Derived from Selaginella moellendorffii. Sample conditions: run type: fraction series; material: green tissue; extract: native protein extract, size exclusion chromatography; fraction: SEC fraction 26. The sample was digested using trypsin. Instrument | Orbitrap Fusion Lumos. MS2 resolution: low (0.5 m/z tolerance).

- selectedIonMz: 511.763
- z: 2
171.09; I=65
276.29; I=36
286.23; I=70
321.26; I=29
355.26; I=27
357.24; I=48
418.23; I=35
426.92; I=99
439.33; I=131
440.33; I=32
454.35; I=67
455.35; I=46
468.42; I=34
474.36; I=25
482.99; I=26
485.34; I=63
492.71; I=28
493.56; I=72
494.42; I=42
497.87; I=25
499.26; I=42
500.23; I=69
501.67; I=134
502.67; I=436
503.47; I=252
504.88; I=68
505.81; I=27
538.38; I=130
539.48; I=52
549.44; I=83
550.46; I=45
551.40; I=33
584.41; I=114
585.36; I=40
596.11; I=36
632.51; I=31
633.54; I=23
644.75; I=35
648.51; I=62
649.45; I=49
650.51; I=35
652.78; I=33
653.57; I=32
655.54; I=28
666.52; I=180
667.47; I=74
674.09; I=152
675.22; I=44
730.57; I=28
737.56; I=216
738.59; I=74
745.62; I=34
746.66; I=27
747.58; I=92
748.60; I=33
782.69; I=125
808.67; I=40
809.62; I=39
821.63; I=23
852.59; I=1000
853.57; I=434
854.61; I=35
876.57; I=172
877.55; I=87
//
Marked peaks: 276.29 y2; 286.23 b3; 357.24 b4; 426.92 y7++; 439.33 y3; 440.33 y3 isotope; 468.42 b5-NH3; 485.34 b5; 502.67 precursor-H2O++; 538.38 y4; 539.48 y4 isotope; 584.41 b6; 585.36 b6 isotope; 648.51 y5-H2O; 666.52 y5; 667.47 y5 isotope; 737.56 y6; 738.59 y6 isotope; 747.58 b7; 748.60 b7 isotope; 852.59 y7; 853.57 y7 isotope; 876.57 b8; 877.55 b8 isotope
Possible sequences:
* GIDAQVYEK 0.99
PTMs: none
Explained intensity: 64%
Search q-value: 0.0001
Order taken from the database: G1-I2